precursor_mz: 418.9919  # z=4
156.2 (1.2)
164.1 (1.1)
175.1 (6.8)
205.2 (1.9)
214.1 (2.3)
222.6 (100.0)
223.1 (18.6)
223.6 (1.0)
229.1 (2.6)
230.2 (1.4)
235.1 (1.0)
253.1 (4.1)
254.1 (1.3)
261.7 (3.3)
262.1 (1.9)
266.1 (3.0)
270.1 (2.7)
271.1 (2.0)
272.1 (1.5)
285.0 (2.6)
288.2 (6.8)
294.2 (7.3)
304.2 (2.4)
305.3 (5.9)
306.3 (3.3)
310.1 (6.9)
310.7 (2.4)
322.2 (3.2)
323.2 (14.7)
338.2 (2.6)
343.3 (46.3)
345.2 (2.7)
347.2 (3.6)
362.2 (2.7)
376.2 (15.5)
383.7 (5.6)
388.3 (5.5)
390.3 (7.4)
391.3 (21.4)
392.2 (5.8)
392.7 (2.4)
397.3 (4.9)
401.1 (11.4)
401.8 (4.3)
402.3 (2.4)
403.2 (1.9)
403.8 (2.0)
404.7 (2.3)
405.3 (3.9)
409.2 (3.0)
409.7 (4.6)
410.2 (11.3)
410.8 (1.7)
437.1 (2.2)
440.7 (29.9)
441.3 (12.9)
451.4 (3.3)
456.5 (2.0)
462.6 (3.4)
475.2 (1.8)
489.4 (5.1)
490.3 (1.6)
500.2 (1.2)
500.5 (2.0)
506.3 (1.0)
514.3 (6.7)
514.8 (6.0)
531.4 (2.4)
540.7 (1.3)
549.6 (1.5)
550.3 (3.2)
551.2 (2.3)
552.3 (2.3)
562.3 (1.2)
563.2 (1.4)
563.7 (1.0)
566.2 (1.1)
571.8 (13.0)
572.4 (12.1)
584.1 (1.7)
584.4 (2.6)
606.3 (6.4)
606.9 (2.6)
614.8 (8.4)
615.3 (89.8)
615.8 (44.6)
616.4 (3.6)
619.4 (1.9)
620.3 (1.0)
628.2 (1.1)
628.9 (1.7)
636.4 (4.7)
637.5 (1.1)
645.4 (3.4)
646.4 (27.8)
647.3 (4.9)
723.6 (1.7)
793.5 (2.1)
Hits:
  (tmtpro)-ILDFPHSDLRR, 0.99
Mods: a TMTpro tag on the N-terminus; Elemental formula: C69[13C]7H122N20[15N]2O20; Calculated monoisotopic mass: 1671.9381 Da; Explained intensity: 45%; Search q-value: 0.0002; Stretches of unproven order: I1-L2, P5-D8, L9-R10
Assigned peaks: 175.1 = y1+ | 222.6 = y3++ | 343.3 = y8+++ | 390.3 = a1+ | 440.7 = y7++ | 531.4 = b2+ | 571.8 = y9++ | 615.3 = b8++ | 646.4 = y5+ or b3+ | 793.5 = b4+

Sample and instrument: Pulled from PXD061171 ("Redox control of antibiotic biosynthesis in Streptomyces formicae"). The sample analysed here came from Streptomyces formicae. Experimental condition: material: whole-cell biomass; medium: SFM agar; time: 5 days growth. Protease: trypsin. Instrument = Orbitrap Eclipse; fragmentation = CID. Expect fragment mass errors of up to 0.5 m/z.